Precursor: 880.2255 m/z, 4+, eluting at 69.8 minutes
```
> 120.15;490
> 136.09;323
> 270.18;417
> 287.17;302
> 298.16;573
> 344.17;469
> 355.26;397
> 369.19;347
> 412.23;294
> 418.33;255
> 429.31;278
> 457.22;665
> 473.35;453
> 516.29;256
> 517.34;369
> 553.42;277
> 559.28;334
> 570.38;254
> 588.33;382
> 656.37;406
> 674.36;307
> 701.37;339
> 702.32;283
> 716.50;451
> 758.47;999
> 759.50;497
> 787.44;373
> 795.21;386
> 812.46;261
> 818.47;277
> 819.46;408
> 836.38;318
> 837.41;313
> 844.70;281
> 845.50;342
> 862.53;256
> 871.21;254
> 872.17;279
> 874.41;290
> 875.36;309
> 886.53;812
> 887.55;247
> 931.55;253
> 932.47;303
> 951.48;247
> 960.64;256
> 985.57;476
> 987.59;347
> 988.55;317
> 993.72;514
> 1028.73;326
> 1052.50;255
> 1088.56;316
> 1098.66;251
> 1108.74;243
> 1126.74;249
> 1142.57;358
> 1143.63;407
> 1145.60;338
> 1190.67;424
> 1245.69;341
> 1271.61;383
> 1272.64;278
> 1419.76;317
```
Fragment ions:
  473.35 y5
  588.33 y6 +D
  701.37 y7 +L
  758.47 y8 +G
  886.53 y9 +Q
  987.59 y10 +T
  1088.56 y11 +T
  1145.60 y12 +G
  932.47 y28^3+
  287.17 b2 +[Carbamidomethyl]-DN
  344.17 b3 +G
  457.22 b4 +I
  570.38 b5 +I
  844.70 b25^3+
  429.31 a4
  951.48 y29^3+ or b19^2+
  759.50 y8 iso1
  887.55 y9 iso1
Proposed peptide: [Carbamidomethyl]-DNGIIPGIKVDKGVVPLAGTLEEGTTQGLDGLAGR - 65% / D[Carbamidomethyl]NGIIPGIKVDKGVVPLAGTLEEGTTQGLDGLAGR - 5% / none of these - 30%
Localization is not certain.
Precursor neutral mass: 3516.873 Da

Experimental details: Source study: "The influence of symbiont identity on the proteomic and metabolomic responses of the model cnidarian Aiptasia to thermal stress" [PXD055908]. Sample species: Exaiptasia diaphana. Sample conditions: material: host tissue fraction (symbionts removed). Digestion: trypsin. Setup: Orbitrap Fusion Lumos, HCD. Low-resolution MS/MS; allow 0.5 m/z on fragment masses.